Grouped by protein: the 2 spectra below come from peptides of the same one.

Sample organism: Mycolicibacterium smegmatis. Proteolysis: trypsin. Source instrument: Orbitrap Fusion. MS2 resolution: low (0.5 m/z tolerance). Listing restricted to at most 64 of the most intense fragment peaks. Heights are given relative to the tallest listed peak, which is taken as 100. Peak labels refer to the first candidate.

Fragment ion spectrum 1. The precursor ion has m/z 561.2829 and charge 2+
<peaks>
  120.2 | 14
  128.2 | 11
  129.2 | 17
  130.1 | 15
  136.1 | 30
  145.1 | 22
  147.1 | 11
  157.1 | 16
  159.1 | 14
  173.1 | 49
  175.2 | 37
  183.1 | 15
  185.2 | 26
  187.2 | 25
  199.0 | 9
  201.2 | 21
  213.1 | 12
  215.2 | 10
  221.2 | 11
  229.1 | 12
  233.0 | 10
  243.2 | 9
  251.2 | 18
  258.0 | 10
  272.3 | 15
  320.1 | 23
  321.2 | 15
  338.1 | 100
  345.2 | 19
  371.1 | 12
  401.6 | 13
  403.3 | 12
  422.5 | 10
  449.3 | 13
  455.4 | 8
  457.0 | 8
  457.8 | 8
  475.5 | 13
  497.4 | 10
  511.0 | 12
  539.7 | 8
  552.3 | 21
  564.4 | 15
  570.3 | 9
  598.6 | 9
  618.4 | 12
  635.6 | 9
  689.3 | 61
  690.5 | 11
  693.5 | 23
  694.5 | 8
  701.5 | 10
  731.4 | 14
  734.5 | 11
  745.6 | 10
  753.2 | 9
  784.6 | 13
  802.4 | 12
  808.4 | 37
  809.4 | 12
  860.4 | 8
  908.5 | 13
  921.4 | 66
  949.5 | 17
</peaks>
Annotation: 175.2 (y_1 +R) | 564.4 (y_5) | 693.5 (y_6 +E) | 808.4 (y_7 +D) | 921.4 (y_8 +L) | 201.2 (b_2 +VT) | 157.1 (y_1-18) | 183.1 (b_2-18) | 173.1 (a_2) | 552.3 (prec-18^2) | 120.2 (imm(F)) | 694.5 (y_6 M+1) | 809.4 (y_7 M+1)
Peptide matches:
1) VTLDENAGFR, 99%

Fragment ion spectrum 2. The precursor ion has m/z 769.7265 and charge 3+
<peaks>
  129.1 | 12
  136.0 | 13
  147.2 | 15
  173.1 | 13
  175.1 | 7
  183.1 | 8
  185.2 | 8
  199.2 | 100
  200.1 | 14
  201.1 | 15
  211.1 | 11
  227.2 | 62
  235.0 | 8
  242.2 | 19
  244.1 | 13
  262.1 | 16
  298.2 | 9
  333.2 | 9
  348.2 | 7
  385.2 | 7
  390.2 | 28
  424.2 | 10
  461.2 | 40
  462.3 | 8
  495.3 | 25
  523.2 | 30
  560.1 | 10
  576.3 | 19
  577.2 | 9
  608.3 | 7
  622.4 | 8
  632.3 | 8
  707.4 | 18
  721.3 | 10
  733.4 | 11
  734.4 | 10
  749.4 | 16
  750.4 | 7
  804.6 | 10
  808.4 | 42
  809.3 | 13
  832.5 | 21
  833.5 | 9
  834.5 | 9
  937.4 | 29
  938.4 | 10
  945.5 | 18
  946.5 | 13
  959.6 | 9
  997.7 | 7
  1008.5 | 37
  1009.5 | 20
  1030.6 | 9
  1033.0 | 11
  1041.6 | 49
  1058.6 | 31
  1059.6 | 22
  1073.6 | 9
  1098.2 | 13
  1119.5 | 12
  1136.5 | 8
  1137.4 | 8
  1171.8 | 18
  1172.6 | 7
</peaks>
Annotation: 147.2 (y_1 +K) | 262.1 (y_2 +D) | 333.2 (y_3 +A) | 390.2 (y_4 +G) | 461.2 (y_5 +A) | 576.3 (y_6 +D) | 707.4 (y_7 +M) | 808.4 (y_8 +T) | 937.4 (y_9 +E) | 1008.5 (y_10 +A) | 1136.5 (y_11 +Q) | 227.2 (b_2 +IL) | 298.2 (b_3 +A) | 749.4 (b_7) | 1058.6 (b_10 +PLV) | 1171.8 (b_11 +I) | 244.1 (y_2-18) | 1119.5 (y_11-17) | 199.2 (a_2) | 1030.6 (a_10) | 959.6 (b_9 or b_18^2) | 462.3 (y_5 M+1) | 577.2 (y_6 M+1) | 809.3 (y_8 M+1) | 938.4 (y_9 M+1) | 1009.5 (y_10 M+1) | 1059.6 (b_10 M+1) | 1172.6 (b_11 M+1)
Peptide matches:
1) ILAEANHPLVIQAETMDAGADK, 99%

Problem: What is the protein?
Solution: Succinate--CoA ligase [ADP-forming] subunit beta (sucC, A0R3M4).

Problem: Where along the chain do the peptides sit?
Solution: VTLDENAGFR (208-217), ILAEANHPLVIQAETMDAGADK (359-380).

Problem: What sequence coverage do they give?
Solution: 32 of 387 amino acid residues (8%).